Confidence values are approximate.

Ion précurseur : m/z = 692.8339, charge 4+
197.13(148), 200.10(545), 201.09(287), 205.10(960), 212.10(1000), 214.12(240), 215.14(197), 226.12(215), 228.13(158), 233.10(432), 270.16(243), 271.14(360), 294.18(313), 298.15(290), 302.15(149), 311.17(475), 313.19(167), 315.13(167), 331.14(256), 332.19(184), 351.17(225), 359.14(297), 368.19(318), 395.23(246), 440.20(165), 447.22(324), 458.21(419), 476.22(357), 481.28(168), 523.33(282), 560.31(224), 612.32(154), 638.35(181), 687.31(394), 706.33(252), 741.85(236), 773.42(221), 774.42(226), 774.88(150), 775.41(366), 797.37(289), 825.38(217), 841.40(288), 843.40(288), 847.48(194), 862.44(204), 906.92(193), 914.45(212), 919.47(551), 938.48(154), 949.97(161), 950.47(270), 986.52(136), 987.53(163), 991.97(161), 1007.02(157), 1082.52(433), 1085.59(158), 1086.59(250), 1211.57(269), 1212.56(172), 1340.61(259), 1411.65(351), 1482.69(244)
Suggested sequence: TMGSVPNVGLMAQAAEEYGSHDKTFK (prob. 0.99)
Mods: none; Theoretical neutral mass: 2767.2946 Da; Explained intensity: 72%; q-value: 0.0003; Source protein: Isocitrate dehydrogenase [NADP] (idh, A0A0K2G8E9)
Peaks accounted for:
197.13(148) "int(VP)", 200.10(545) "int(AQ)", 201.09(287) "int(AE)", 205.10(960) "a2+", 212.10(1000) "int(PN)", 214.12(240) "int(NV)", 215.14(197) "?", 226.12(215) "?", 228.13(158) "?", 233.10(432) "b2+", 270.16(243) "?", 271.14(360) "int(NVG)", 294.18(313) "y2+", 298.15(290) "?", 302.15(149) "int(GLM)", 311.17(475) "int(VPN)", 313.19(167) "?", 315.13(167) "?", 331.14(256) "int(MAQ)", 332.19(184) "?", 351.17(225) "?", 359.14(297) "b4-H2O+", 368.19(318) "int(PNVG)", 395.23(246) "y3+", 440.20(165) "?", 447.22(324) "?", 458.21(419) "b5-H2O+", 476.22(357) "b5+", 481.28(168) "int(PNVGL)", 523.33(282) "y4+", 560.31(224) "?", 612.32(154) "int(PNVGLM)", 638.35(181) "y5+", 687.31(394) "b7+", 706.33(252) "y12++", 741.85(236) "y13++", 773.42(221) "?", 774.42(226) "?", 774.88(150) "?", 775.41(366) "y6+", 797.37(289) "y14-NH3++", 825.38(217) "b9-H2O+", 841.40(288) "y15++", 843.40(288) "b9+", 847.48(194) "?", 862.44(204) "y7+", 906.92(193) "y16++", 914.45(212) "?", 919.47(551) "y8+", 938.48(154) "b10-H2O+", 949.97(161) "?", 950.47(270) "?", 986.52(136) "?", 987.53(163) "?", 991.97(161) "y18++", 1007.02(157) "?", 1082.52(433) "y9+", 1085.59(158) "?", 1086.59(250) "?", 1211.57(269) "y10+", 1212.56(172) "?", 1340.61(259) "y11+", 1411.65(351) "y12+", 1482.69(244) "y13+"

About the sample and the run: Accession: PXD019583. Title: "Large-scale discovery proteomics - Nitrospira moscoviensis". The sample originates from Nitrospira moscoviensis. Proteins were digested with trypsin. MS used: Q Exactive.